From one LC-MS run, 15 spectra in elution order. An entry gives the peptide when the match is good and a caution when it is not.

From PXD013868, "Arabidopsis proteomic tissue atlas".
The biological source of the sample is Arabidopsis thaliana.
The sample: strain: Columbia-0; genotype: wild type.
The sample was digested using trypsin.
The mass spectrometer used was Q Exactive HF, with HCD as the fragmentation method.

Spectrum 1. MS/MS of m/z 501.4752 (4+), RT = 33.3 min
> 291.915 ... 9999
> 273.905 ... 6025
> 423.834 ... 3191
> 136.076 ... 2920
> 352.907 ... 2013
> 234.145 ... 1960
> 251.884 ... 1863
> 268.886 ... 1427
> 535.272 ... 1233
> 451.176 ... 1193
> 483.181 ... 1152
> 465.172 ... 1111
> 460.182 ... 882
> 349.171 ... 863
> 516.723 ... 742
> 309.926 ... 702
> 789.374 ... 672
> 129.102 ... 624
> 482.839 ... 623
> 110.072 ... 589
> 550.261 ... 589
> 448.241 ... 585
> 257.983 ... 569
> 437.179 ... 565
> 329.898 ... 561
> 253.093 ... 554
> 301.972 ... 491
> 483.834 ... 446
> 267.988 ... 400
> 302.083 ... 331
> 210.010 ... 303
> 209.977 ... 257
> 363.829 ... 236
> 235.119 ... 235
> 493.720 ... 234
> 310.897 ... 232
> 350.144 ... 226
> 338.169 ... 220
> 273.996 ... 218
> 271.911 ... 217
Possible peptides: {"ETHDPHSDIYGGGTSVDSK with an M+1 precursor": "90%"}
Share of listed intensity explained: 34%
Order not fixed by the main ion series: E1-D4, P5-D8, Y10-T14, S18-K19
Peak identities:
y2: 234.145
y3: 349.171
y4: 448.241
y5: 535.272
b4: 483.181
b8 2+: 460.182
b9 2+: 516.723
y1-H2O: 129.102
y7-H2O 2+: 338.169
y9-H2O: 789.374
b3-H2O: 350.144
b4-H2O: 465.172
b8-H2O 2+: 451.176
internal DPHS: 437.179
internal PHSDI: 550.261
H immonium: 110.072
Y immonium: 136.076

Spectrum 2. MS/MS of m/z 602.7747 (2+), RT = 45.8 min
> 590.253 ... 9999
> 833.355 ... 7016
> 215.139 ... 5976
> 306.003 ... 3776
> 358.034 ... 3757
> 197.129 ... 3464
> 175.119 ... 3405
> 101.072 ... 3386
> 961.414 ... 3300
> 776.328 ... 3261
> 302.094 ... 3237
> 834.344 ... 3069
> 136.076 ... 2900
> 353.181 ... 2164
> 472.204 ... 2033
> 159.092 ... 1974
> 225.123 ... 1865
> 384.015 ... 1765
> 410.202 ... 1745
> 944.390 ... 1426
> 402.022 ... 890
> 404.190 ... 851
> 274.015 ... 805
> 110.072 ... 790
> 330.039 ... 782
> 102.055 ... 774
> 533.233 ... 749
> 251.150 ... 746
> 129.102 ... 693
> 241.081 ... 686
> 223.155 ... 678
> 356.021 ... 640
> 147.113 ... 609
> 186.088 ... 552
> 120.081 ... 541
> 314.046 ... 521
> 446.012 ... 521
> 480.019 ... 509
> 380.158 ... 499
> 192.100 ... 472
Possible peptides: {"EIQGWGENDR with an M+1 precursor": "99%"}
Share of listed intensity explained: 62%
Order not fixed by the main ion series: E1-I2, N8-D9
Peak identities:
y1: 175.119
y3: 404.190
y4: 533.233
y5: 590.253
y6: 776.328
y7: 833.355
y8: 961.414
y6-NH3 2+: 380.158
y8-NH3: 944.390
y8-H2O 2+: 472.204
b2-H2O: 225.123
b3-H2O: 353.181
b4-H2O: 410.202
a1: 102.055
a2: 215.139
internal QG: 186.088
Q immonium: 101.072
W immonium: 159.092

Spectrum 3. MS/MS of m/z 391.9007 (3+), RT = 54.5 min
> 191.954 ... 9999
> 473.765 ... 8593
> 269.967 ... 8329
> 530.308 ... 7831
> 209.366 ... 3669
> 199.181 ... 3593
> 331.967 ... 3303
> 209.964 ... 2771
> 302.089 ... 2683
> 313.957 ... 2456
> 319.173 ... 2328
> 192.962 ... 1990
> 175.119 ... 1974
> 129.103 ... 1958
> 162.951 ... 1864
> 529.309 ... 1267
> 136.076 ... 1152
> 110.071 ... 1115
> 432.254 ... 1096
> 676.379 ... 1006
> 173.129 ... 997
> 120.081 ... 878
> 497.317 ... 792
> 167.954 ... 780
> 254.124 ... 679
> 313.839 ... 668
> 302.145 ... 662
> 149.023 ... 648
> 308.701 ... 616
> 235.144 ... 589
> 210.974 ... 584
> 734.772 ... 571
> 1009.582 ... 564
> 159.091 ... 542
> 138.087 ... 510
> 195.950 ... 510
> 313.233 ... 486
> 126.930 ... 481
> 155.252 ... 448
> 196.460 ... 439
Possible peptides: {"IINRFPIGSR with an M+1 precursor": "99%"}
Share of listed intensity explained: 37%
Order not fixed by the main ion series: N3-R4, G8-S9
Peak identities:
y1: 175.119
y3: 319.173
y4: 432.254
y5: 529.309
y6: 676.379
y8 2+: 473.765
y9 2+: 530.308
b4: 497.317
y3-NH3: 302.145
a2: 199.181
F immonium: 120.081

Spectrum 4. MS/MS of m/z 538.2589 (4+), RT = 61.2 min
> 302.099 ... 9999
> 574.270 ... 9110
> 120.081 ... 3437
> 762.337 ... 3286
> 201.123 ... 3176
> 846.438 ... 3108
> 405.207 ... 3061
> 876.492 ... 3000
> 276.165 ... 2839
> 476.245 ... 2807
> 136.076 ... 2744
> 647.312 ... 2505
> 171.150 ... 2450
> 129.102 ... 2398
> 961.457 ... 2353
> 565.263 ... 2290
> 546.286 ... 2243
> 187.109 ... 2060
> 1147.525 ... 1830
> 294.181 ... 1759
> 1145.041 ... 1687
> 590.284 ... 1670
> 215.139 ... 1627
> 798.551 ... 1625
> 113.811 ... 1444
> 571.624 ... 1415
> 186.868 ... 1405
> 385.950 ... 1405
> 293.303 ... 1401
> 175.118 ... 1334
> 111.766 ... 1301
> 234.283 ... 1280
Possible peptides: {"EDVHHSIITDLQN(+0.98)GNAETR": "90%"}
Share of listed intensity explained: 37%
Order not fixed by the main ion series: E1-D10, L11-Q12
Peak identities:
y1: 175.118
y2: 276.165
y3: 405.207
y4: 476.245
y5: 590.284
y6: 647.312
y7: 762.337
b10: 1147.525
b10 2+: 574.270
b10-H2O 2+: 565.263

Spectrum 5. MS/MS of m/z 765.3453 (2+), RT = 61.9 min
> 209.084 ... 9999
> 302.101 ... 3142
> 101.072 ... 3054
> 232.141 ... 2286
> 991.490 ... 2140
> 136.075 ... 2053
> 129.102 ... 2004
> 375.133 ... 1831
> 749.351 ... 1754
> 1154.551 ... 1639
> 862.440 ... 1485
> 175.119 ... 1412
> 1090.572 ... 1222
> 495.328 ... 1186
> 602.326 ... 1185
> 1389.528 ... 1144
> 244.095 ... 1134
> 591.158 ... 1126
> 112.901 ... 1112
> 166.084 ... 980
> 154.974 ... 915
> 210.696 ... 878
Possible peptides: {"MDQYELM(+15.99)EQIGR with an M+1 precursor": "99%"}
Share of listed intensity explained: 43%
Order not fixed by the main ion series: M1-Q3, E8-I10
Peak identities:
y1: 175.119
y2: 232.141
y5: 602.326
y6: 749.351
y7: 862.440
y8: 991.490
y9: 1154.551
b3: 375.133
Q immonium: 101.072
Y immonium: 136.075

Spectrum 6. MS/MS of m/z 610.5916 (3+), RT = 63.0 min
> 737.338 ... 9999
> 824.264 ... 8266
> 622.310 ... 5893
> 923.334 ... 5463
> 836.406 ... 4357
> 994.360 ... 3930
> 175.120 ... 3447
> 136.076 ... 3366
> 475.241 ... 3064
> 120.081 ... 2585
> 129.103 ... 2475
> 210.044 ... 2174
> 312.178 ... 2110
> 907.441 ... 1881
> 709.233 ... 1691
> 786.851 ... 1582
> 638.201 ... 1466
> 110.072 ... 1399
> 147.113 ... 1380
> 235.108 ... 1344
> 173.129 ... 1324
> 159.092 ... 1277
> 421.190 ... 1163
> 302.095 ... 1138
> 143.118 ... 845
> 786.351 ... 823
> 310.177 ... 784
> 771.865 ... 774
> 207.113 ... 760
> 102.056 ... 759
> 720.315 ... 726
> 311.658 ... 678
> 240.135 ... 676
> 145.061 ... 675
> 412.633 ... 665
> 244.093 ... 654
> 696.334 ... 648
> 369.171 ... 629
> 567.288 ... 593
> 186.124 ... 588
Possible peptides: {"C(+57.02)EN(-17.03)HNADVAVDFYHR": "35%", "C(+57.02)ENHN(-17.03)ADVAVDFYHR": "35%"}
These differ only in where the modification sits.
Peak identities for the first candidate:
y1: 175.120
y2: 312.178
y3: 475.241
y4: 622.310
y4 2+: 311.658
y5: 737.338
y5 2+: 369.171
y6: 836.406
y7: 907.441
b5: 638.201
b6: 709.233
b7: 824.264
b7 2+: 412.633
b8: 923.334
b9: 994.360
y5-NH3: 720.315
E immonium: 102.056
H immonium: 110.072
F immonium: 120.081
Y immonium: 136.076

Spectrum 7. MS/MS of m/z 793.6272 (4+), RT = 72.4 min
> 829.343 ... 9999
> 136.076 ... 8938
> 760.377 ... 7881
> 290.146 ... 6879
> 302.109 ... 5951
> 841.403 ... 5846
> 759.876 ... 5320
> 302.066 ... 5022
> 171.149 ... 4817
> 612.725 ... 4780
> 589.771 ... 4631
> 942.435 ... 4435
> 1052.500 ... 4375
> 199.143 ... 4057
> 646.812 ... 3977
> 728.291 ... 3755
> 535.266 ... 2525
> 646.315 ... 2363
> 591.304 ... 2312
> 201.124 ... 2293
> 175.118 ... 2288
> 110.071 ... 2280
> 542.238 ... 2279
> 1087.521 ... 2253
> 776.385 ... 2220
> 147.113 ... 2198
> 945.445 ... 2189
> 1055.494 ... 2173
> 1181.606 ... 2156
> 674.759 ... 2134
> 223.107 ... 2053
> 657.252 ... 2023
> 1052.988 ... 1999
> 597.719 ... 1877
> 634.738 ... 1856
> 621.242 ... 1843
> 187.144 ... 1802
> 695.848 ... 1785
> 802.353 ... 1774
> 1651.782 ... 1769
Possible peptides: {"RPWEQQTDHLVQYPSTM(+15.99)LLTADHDDR with an M+3 precursor": "98%"}
Share of listed intensity explained: 54%
Order not fixed by the main ion series: R1-H9, P14-M17, H23-D24
Peak identities:
y1: 175.118
y2: 290.146
y4: 542.238
y5: 657.252
y6: 728.291
y7: 829.343
y8: 942.435
y9: 1055.494
b9 2+: 589.771
b10 2+: 646.315
b11 2+: 695.848
b12 2+: 759.876
b13 2+: 841.403
H immonium: 110.071
Y immonium: 136.076
b10 2+ M+1: 646.812
b12 2+ M+1: 760.377

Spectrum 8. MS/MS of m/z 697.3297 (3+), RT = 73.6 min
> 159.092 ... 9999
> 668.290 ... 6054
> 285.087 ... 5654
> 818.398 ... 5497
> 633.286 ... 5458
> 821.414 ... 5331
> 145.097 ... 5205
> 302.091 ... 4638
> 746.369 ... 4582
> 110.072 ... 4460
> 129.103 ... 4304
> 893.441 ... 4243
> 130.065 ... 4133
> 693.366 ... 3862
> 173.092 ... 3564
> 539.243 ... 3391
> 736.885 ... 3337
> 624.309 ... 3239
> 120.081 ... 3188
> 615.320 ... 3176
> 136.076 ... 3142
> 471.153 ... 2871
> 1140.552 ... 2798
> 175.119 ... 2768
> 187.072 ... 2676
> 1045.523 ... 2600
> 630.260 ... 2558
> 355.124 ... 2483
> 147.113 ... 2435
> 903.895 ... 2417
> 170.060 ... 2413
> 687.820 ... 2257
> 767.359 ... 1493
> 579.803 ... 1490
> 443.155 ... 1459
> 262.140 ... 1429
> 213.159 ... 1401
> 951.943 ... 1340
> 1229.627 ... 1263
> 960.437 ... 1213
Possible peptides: {"WDGEESGVALNIGHGSASFR with an M+1 precursor": "90%"}
Share of listed intensity explained: 34%
Order not fixed by the main ion series: D2-E5, G7-V8, N11-I12, G13-H14, G15-F19
Peak identities:
y1: 175.119
y6: 624.309
y8: 818.398
y10: 1045.523
y11 2+: 579.803
y12: 1229.627
y12 2+: 615.320
y14 2+: 693.366
y15 2+: 736.885
y19 2+: 951.943
H immonium: 110.072
F immonium: 120.081
W immonium: 159.092

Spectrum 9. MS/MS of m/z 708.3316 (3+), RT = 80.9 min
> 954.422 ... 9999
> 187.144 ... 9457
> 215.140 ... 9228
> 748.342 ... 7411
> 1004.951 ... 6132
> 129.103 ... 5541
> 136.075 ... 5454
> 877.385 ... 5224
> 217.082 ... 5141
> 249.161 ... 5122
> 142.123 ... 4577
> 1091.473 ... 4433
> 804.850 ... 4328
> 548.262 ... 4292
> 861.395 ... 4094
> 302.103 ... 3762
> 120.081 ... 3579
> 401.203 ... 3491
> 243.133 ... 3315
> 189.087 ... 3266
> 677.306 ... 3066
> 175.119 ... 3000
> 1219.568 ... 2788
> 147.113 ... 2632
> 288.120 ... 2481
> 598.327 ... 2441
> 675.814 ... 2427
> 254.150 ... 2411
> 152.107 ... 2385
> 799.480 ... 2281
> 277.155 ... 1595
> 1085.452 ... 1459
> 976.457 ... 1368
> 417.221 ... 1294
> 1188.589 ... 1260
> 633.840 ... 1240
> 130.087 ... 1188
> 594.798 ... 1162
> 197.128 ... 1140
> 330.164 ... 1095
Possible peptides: {"LTGEIEEMKDVEAEMNQR with an M+1 precursor": "99%"}
Share of listed intensity explained: 62%
Order not fixed by the main ion series: G3-E4, N16-Q17
Peak identities:
y1: 175.119
y3: 417.221
y4: 548.262
y5: 677.306
y6: 748.342
y7: 877.385
y8: 976.457
y9: 1091.473
y10: 1219.568
y11 2+: 675.814
y13 2+: 804.850
y14 2+: 861.395
y16 2+: 954.422
y17 2+: 1004.951
b2: 215.140
b4: 401.203
b2-H2O: 197.128
b3-H2O: 254.150
a2: 187.144
internal EI: 243.133
internal TGE: 288.120

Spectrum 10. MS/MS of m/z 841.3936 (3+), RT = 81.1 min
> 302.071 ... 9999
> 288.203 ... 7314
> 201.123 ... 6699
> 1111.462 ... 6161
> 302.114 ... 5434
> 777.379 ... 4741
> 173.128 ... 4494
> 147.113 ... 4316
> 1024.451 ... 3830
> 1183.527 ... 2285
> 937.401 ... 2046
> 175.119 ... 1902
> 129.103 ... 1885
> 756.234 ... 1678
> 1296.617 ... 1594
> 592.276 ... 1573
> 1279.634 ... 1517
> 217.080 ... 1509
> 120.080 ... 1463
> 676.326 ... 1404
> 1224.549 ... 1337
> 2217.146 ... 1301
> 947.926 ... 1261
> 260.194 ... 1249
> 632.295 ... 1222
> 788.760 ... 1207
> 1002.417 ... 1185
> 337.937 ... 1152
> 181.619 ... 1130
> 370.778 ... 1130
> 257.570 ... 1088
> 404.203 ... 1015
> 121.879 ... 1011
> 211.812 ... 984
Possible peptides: {"TVEWLHSDNTILSSC(+57.02)TDTGDIR with an M+2 precursor": "90%"}
Share of listed intensity explained: 49%
Order not fixed by the main ion series: T1-V2, E3-T10, D17-D20
Peak identities:
y1: 175.119
y2: 288.203
y6: 676.326
y7: 777.379
y8: 937.401
y10: 1111.462
y11: 1224.549
b2: 201.123
b10: 1183.527
b10 2+: 592.276
b11: 1296.617
a2: 173.128
internal TD: 217.080

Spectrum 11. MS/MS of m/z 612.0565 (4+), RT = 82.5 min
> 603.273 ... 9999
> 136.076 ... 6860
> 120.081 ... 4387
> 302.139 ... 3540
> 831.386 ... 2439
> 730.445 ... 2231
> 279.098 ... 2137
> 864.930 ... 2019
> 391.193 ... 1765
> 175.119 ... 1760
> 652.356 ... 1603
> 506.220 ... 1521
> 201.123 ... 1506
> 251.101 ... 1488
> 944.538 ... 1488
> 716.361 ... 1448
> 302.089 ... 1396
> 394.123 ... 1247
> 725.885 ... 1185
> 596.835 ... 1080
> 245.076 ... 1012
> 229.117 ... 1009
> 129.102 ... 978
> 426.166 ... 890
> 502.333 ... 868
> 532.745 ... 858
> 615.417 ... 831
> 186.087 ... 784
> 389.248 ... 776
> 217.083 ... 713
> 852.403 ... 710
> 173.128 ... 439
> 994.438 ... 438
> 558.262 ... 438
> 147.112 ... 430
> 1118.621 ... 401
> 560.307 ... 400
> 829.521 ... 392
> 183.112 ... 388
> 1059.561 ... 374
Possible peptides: {"KRLEYLESVGQFYDLPDSER with an M+1 precursor": "90%"}
Share of listed intensity explained: 75%
Order not fixed by the main ion series: K1-V9, G10-Q11, S18-E19
Peak identities:
y1: 175.119
y3: 391.193
y4: 506.220
y5: 603.273
y5 2+: 302.139
y6: 716.361
y7: 831.386
y8: 994.438
b9: 1118.621
b11 2+: 652.356
b12 2+: 725.885
b14 2+: 864.930
internal GQ: 186.087
internal DL-CO: 201.123
internal ES: 217.083
internal DL: 229.117
internal YD-CO: 251.101
internal YD: 279.098
internal FYD: 426.166
F immonium: 120.081
Y immonium: 136.076

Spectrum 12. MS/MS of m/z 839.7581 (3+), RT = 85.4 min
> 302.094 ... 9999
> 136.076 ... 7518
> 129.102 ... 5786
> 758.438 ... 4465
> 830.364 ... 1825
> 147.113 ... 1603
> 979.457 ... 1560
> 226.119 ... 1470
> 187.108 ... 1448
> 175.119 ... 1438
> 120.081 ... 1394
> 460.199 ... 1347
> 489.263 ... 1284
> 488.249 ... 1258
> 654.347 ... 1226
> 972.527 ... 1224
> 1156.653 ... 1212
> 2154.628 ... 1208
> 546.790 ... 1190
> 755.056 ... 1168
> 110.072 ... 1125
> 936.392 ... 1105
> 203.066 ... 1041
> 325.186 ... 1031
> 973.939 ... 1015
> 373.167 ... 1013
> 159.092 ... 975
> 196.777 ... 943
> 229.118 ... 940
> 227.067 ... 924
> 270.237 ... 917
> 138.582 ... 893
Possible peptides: {"YPQVYTSDDKYAIDVGLVNVEK with an M+1 precursor": "90%"}
Share of listed intensity explained: 47%
Order not fixed by the main ion series: Y1-V4, Y5-Y11, A12-I13, G16-V18, N19-V20
Peak identities:
y1: 147.113
y2 2+: 138.582
y4: 489.263
y7: 758.438
y9: 972.527
y11: 1156.653
b4: 488.249
b14 2+: 830.364
y1-H2O: 129.102
b8-H2O: 936.392
internal PQV: 325.186
Y immonium: 136.076

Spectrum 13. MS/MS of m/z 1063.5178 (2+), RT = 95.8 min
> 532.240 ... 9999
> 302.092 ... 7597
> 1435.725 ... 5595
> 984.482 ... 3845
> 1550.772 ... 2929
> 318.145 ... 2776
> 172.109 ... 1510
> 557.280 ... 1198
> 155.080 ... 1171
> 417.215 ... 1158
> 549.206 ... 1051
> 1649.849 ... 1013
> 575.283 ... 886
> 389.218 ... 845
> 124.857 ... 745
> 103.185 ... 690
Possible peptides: {"GTPGYVDPEYVVTQELTEK with an M+1 precursor": "60%"}
Peak identities:
y12: 1435.725
y13: 1550.772
y14: 1649.849
b6: 575.283
b6-H2O: 557.280
internal PGY: 318.145
internal PGYV: 417.215
internal PGYVD: 532.240

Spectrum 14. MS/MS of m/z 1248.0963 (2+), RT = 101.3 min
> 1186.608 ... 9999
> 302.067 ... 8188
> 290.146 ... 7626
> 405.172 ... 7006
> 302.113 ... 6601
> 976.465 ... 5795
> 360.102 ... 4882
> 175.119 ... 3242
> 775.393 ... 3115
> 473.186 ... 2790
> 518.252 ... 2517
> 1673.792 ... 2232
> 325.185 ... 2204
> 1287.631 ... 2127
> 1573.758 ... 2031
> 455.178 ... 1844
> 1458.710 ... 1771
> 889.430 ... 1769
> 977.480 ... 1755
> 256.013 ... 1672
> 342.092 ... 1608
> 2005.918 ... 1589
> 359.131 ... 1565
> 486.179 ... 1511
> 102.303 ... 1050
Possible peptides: {"EDDLLSFTNGNTPLSNGSLIDDR with an M+2 precursor": "95%"}
Share of listed intensity explained: 67%
Order not fixed by the main ion series: E1-D3, L5-F7, T8-N9, G10-N11, P13-L14, G17-L19
Peak identities:
y1: 175.119
y2: 290.146
y3: 405.172
y4: 518.252
y7: 775.393
y8: 889.430
y9: 976.465
y11: 1186.608
y12: 1287.631
y14: 1458.710
y16: 1673.792
b3: 360.102
b4: 473.186
b3-H2O: 342.092
b4-H2O: 455.178

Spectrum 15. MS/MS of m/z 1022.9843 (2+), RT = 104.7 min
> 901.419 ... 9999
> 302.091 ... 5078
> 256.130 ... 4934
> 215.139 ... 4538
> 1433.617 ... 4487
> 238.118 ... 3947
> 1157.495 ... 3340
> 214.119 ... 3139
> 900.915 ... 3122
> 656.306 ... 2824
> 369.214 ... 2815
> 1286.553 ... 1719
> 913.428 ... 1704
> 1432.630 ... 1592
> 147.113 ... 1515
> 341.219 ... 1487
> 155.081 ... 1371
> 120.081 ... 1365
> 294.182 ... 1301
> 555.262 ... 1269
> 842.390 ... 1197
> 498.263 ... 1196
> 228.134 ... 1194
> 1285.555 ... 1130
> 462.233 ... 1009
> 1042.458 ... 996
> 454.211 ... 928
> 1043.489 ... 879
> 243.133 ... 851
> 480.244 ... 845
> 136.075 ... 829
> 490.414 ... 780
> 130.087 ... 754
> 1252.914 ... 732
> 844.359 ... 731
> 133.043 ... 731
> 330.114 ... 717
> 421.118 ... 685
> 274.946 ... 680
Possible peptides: {"ELPGTLFQDEAWTTC(+57.02)FK with an M+2 precursor": "99%"}
Share of listed intensity explained: 70%
Order not fixed by the main ion series: E1-L2, P3-T5
Peak identities:
y1: 147.113
y2: 294.182
y3: 454.211
y4: 555.262
y5: 656.306
y6: 842.390
y7: 913.428
y8: 1042.458
y9: 1157.495
y10: 1285.555
y11: 1432.630
y15 2+: 900.915
b2: 243.133
b5: 498.263
y1-NH3: 130.087
b5-H2O: 480.244
a2: 215.139
internal PGT-H2O: 238.118
internal PGT: 256.130
internal LPGT: 369.214
F immonium: 120.081
C(cam) immonium: 133.043
y15 2+ M+1: 901.419
y10 M+1: 1286.553